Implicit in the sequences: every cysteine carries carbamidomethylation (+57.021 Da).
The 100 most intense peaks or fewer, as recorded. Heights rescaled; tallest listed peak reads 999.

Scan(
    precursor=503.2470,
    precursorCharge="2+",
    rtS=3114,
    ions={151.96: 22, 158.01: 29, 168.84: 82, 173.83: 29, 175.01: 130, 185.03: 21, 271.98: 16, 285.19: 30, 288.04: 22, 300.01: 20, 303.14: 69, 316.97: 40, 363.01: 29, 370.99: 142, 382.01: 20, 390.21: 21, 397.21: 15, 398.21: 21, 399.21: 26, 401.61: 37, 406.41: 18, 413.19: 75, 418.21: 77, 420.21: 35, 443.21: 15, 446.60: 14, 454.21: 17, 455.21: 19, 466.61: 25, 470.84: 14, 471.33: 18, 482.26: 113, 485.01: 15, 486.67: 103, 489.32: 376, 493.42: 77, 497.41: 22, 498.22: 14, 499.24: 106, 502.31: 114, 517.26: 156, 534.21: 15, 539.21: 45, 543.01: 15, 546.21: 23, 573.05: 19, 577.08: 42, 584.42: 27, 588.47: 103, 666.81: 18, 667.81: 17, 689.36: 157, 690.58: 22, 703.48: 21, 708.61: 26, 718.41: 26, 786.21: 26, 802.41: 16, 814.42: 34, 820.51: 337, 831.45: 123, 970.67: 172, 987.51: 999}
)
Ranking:
1) GQMTVWQR: high
PTMs: none
Molecular formula: C43H68N14O12S
Backbone bonds with an ion: 6 of 7
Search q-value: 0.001
Source protein: Glutaconyl-CoA decarboxylase, subunit alpha (gcdA, A0A975BV09)
Location: 58-65
Observed mass: 1004.479 Da
Order not shown by the fragments: G1-Q2
Ion assignments:
489.32 y3
820.51 y6
689.36 y5
517.26 b5
175.01 y1
831.45 b7
499.24 b5-H2O
588.47 y4
168.84 b2-NH3
418.21 b4
303.14 y2
316.97 b3
814.42 b7-NH3
285.19 y2-H2O
703.48 b6
390.21 a4

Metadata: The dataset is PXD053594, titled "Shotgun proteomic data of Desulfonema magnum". The sample was prepared from Desulfonema magnum str. Montpellier. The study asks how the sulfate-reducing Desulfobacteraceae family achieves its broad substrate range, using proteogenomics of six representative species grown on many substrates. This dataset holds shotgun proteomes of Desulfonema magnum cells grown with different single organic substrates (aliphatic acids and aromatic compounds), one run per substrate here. The peptides result from digestion with trypsin. Instrument of acquisition: Bruker Daltonics amaZon series. Fragment tolerance: 0.5 m/z.